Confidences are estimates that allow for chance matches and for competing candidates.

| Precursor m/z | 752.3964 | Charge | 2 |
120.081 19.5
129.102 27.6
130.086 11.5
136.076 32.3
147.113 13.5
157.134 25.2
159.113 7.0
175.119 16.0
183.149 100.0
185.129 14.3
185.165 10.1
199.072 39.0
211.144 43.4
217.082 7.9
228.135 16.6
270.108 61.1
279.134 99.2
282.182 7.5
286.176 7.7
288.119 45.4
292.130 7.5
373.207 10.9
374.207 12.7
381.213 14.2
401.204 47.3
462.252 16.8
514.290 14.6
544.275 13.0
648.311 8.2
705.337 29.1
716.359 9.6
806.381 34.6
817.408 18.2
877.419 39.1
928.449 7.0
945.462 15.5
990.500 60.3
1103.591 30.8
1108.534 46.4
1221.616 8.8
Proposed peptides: {"DTALILATGGEGMVR": "99%"}
Formula: C63H110N18O22S; Calculated mass: 1502.7763 Da; Matched intensity: 48%; Bond coverage: 10 of 14; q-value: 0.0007
Ions assigned:
- 157.134: internal AL-CO
- 175.119: y1
- 185.129: internal AL
- 199.072: b2-H2O
- 217.082: b2
- 270.108: b3-H2O
- 286.176: internal TAL
- 288.119: b3
- 373.207: a4
- 401.204: b4
- 462.252: y4
- 514.290: b5
- 648.311: y6
- 705.337: y7
- 806.381: y8
- 877.419: y9
- 990.500: y10
- 1103.591: y11

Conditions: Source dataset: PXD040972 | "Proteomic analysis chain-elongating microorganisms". Sample conditions: organism: Clostridium kluyveri-dominated enrichment culture; material: cell pellet; medium: mineral medium. Proteins were digested with trypsin. Fragment spectra were generated by HCD and measured on Q Exactive.